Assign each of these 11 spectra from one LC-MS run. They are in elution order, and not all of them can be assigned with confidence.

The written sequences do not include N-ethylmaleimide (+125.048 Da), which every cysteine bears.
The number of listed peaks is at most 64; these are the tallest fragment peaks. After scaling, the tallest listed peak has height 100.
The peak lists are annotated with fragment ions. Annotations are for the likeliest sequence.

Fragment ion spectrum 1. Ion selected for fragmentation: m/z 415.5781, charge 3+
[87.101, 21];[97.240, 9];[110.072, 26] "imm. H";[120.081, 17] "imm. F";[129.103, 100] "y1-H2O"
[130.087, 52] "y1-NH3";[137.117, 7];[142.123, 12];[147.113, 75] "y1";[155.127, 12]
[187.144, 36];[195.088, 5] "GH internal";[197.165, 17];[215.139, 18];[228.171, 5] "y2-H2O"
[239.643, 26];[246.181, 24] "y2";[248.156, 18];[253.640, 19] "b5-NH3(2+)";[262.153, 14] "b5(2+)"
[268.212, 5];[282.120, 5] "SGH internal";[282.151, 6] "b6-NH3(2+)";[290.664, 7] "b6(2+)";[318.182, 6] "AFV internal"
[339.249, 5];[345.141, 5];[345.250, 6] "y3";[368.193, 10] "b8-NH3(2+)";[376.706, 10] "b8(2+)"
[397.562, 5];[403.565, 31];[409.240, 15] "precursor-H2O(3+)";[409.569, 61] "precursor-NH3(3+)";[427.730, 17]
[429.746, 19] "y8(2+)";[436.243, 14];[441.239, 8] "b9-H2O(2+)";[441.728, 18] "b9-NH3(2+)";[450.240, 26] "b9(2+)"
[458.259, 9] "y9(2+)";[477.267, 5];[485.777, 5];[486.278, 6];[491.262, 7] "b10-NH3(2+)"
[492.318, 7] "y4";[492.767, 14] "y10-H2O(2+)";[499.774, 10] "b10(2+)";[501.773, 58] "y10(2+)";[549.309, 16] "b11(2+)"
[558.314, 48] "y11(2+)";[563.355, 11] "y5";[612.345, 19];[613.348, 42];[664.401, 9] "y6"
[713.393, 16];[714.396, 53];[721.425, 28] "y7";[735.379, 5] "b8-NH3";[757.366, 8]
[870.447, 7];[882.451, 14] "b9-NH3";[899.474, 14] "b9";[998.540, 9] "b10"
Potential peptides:
1. KISGHGTAFVVK selected as M+1 (0.99)
Chemical formula: C57H94N16O15
Calculated monoisotopic mass: 1242.7085 Da
Matched intensity: 65%
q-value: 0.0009

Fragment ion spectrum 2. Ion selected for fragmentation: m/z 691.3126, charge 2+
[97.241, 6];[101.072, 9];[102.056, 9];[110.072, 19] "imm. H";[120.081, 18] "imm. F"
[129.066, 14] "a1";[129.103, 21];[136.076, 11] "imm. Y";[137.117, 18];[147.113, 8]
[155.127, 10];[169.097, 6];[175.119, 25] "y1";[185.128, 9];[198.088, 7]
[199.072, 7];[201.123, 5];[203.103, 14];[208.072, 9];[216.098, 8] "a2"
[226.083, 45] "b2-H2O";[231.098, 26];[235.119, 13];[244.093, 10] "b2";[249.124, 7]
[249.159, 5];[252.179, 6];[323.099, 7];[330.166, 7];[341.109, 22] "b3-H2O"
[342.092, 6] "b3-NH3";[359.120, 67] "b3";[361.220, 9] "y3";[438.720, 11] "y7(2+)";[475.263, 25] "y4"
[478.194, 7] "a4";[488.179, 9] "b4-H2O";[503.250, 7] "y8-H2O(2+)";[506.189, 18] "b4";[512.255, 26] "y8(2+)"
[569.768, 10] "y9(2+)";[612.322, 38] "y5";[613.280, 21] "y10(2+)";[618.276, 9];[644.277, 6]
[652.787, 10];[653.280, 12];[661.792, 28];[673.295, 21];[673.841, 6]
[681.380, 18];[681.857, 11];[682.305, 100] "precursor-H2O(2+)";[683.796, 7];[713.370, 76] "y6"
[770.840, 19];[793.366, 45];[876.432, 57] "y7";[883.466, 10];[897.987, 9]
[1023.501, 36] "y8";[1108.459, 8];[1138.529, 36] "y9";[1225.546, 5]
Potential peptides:
1. (+42.01)-NSDFYTHNSVR (0.85)
2. another sequence or form (0.15)
Chemical formula: C59H84N18O21
Calculated monoisotopic mass: 1380.6058 Da
Matched intensity: 63%
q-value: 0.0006

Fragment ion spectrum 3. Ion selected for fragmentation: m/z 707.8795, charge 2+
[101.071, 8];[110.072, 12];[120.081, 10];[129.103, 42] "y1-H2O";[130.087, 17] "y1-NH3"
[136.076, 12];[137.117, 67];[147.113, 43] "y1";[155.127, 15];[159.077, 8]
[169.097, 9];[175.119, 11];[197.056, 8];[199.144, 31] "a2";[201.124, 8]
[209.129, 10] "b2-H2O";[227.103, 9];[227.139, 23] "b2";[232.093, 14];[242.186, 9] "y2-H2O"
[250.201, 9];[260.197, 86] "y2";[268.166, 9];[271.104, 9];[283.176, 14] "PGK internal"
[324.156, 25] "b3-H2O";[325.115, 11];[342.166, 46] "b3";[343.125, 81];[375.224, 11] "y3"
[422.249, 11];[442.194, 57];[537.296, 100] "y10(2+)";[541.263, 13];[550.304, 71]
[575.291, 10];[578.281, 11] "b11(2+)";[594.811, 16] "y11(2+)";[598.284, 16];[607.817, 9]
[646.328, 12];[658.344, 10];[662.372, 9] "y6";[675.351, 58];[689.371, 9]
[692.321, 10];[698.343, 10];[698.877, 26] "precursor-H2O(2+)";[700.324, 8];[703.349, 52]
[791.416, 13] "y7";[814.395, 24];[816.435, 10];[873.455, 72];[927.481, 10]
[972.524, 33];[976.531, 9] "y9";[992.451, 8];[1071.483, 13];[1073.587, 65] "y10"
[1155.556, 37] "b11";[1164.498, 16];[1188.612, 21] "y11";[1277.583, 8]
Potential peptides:
1. (+26.02)-VTDPGKETSVDLK (0.65)
2. another sequence or form (0.35)

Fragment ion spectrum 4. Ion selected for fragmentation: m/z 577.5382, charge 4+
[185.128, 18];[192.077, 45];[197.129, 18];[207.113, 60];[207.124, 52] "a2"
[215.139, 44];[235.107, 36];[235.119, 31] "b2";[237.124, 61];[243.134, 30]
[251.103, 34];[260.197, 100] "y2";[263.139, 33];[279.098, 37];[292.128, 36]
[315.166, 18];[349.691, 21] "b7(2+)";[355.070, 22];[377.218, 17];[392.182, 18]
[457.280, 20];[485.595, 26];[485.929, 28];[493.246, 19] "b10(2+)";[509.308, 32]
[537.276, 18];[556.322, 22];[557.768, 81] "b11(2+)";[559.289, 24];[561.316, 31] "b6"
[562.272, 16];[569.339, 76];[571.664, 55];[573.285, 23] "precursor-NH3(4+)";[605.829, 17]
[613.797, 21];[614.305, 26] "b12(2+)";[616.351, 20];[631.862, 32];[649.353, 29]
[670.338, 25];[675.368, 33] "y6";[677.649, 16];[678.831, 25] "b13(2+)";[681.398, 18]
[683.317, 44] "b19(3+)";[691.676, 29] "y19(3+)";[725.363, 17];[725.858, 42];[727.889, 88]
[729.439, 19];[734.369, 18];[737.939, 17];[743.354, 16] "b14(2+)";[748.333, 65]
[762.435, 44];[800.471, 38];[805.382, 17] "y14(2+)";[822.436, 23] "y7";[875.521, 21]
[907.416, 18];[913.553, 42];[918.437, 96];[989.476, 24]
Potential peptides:
1. (+26.02)-AHGIGVHSAEEIEEFGKDDLK (0.70)
2. another sequence or form (0.30)

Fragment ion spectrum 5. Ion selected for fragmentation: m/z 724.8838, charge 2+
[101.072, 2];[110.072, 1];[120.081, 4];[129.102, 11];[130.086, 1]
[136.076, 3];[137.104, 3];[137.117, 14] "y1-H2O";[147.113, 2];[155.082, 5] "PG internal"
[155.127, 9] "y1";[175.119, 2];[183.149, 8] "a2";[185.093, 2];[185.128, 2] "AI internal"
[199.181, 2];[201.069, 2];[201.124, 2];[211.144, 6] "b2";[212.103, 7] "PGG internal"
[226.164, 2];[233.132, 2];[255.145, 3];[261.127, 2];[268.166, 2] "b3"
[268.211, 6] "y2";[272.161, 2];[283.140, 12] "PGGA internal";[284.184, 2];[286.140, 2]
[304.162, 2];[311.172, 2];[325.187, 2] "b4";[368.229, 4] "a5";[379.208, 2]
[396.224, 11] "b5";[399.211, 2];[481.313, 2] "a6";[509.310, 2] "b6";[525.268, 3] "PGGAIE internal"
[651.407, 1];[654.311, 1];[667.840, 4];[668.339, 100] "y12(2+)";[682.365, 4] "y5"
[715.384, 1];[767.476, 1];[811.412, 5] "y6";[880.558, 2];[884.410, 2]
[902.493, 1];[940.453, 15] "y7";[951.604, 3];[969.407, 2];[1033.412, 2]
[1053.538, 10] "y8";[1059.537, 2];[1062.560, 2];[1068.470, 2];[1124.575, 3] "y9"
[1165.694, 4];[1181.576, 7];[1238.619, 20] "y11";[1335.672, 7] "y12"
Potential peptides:
1. IPGGAIEESCVLK(+8.01) (0.99)
Chemical formula: C57[13C]6H105N13[15N]2O21S
Calculated monoisotopic mass: 1447.7472 Da
Matched intensity: 73%
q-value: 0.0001

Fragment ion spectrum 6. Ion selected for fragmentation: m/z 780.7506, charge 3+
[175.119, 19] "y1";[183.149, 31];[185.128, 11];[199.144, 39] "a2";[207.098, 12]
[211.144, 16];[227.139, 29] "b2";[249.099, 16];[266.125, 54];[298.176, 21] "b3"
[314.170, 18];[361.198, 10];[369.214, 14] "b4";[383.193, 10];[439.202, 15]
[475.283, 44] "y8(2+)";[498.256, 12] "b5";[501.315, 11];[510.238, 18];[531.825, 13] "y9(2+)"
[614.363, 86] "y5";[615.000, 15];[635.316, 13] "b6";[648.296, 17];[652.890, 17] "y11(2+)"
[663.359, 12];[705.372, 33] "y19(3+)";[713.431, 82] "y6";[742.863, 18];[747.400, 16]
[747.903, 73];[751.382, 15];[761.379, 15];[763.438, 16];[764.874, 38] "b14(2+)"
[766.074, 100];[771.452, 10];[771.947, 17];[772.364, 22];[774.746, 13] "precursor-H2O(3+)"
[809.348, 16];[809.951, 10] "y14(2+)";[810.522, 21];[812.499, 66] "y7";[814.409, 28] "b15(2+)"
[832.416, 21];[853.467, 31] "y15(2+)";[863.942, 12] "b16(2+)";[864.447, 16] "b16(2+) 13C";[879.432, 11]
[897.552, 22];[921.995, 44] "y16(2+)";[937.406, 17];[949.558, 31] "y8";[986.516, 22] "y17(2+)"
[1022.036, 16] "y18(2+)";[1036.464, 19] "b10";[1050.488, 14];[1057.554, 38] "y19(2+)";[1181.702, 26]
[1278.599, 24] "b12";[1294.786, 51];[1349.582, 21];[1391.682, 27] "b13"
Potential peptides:
1. (+26.02)-TVAAEHSAQDLEIHVVPTLQR (0.25)
2. another sequence or form (0.75)

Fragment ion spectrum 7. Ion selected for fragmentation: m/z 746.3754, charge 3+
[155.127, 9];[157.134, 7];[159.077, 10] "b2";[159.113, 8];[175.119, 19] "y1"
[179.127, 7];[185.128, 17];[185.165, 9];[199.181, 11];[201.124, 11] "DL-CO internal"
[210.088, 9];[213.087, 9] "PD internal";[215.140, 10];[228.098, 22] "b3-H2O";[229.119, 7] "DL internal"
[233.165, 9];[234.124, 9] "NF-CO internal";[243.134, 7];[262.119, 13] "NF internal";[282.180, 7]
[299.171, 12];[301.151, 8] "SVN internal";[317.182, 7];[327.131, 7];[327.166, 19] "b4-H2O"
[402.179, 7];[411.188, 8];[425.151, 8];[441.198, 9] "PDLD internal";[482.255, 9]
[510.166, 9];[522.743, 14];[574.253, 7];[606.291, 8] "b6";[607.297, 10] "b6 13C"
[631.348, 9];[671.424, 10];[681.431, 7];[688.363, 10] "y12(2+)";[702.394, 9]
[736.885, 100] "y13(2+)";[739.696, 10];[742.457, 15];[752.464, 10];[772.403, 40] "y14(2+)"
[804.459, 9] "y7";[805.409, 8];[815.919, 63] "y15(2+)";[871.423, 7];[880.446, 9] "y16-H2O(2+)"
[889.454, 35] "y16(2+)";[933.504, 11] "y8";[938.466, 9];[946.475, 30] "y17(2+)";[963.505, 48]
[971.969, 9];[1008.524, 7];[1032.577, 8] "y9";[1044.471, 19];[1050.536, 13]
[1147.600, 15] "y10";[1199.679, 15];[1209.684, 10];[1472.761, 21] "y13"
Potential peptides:
1. ASSVNFSAPDLDVESVKESVR selected as M+1 (0.99)
Chemical formula: C95H154N26O36
Calculated monoisotopic mass: 2235.1019 Da
Matched intensity: 55%
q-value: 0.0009

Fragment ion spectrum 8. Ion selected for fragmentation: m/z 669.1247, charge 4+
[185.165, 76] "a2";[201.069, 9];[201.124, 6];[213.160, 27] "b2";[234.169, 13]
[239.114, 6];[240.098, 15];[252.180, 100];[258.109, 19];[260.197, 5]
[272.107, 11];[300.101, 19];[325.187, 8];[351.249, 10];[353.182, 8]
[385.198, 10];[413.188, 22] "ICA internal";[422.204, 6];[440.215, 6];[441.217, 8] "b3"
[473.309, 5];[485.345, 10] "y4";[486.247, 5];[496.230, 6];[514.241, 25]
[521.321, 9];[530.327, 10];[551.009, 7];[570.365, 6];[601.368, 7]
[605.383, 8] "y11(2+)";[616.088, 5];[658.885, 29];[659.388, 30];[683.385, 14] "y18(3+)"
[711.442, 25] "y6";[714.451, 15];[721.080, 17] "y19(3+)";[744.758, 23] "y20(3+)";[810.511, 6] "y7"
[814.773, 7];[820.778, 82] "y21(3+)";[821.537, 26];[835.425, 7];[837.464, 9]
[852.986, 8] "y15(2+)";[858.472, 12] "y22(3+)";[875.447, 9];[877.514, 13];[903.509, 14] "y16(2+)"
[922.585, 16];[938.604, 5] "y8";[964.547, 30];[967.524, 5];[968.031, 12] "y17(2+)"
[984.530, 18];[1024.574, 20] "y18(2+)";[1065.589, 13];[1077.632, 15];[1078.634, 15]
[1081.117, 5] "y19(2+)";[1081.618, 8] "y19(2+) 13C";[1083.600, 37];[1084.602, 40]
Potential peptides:
1. VICAILETHQTETGIKVPEPLKK selected as M+1 (0.99)
Chemical formula: C120H202N30O36S
Calculated monoisotopic mass: 2671.4619 Da
Matched intensity: 37%
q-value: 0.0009

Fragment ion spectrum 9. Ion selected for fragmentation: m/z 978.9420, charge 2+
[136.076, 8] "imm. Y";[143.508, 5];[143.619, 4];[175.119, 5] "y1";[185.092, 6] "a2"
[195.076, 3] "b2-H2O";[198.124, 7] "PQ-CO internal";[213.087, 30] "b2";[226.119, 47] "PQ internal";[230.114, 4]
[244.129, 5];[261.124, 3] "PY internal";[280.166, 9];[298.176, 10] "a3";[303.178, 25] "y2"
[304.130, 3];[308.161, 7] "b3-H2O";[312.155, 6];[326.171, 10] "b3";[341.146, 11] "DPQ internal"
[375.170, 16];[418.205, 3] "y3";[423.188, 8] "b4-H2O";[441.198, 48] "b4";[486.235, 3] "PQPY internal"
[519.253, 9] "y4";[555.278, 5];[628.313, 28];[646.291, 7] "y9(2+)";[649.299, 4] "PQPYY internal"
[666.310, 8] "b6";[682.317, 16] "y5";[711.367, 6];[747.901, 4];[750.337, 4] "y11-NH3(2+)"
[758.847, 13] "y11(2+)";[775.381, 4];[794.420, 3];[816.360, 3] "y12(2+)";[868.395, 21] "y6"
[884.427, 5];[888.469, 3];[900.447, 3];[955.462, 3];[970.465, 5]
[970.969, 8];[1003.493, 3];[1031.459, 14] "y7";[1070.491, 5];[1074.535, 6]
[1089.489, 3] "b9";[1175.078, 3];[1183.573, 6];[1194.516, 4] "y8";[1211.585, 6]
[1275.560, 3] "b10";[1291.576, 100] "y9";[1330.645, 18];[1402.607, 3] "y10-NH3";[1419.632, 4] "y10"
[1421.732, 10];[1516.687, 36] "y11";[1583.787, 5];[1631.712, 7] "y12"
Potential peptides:
1. (+26.02)-EGIDPQPYYWYTDQR (0.80)
2. another sequence or form (0.20)

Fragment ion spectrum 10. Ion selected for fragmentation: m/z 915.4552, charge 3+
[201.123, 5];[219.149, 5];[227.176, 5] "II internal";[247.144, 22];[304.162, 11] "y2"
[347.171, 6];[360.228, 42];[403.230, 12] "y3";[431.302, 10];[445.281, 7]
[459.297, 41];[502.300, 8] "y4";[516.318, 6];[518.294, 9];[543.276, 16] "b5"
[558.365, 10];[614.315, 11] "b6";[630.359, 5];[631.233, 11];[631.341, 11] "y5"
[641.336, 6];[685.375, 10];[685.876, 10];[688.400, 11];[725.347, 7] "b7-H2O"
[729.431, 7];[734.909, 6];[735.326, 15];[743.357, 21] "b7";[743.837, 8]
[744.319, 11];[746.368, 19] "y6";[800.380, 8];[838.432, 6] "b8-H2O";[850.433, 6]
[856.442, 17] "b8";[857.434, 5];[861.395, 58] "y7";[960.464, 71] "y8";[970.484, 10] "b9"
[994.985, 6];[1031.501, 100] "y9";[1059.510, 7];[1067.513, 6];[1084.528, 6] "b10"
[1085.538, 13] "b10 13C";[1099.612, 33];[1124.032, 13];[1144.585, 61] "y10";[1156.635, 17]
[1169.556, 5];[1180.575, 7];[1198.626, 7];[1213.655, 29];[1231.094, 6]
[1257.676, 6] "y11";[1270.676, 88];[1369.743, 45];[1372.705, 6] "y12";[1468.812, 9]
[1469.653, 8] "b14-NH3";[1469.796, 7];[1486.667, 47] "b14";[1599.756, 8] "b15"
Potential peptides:
1. LATEQAELNNTDADIIAVDDEVVER selected as M+1 (0.99)
Chemical formula: C114H187N31O47
Calculated monoisotopic mass: 2742.3196 Da
Matched intensity: 49%
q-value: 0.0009

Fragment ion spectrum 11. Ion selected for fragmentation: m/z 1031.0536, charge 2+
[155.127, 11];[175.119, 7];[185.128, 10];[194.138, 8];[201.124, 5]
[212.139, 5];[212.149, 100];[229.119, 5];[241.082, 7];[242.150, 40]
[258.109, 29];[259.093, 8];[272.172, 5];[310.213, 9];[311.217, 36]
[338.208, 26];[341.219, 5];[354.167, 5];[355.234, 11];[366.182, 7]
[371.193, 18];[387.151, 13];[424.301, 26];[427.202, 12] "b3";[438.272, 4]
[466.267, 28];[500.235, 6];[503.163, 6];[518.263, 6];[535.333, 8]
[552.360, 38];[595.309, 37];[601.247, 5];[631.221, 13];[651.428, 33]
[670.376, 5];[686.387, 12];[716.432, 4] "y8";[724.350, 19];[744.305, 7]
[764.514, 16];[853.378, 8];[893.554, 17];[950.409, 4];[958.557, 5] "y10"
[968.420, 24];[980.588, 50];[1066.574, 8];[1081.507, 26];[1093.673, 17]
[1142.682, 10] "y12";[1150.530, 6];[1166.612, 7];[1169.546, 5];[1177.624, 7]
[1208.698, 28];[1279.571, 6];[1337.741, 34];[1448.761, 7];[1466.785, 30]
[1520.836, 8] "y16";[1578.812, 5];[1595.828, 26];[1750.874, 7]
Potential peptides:
1. VVCLGSSFIALEAAAGLVSK selected as M+1 (0.45)
2. PKSGQVNSNGASRPKSPPPR (0.20)
3. another sequence or form (0.35)
The evidence is split between these peptides.

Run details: Sample from Drosophila melanogaster. Sample details: strain: S2R+; material: cells; silac mix: Hakai knockdown (heavy) vs lacZ control knockdown (light), forward. The protease here was trypsin. Fragmentation was carried out by HCD, with Q Exactive Plus as the instrument.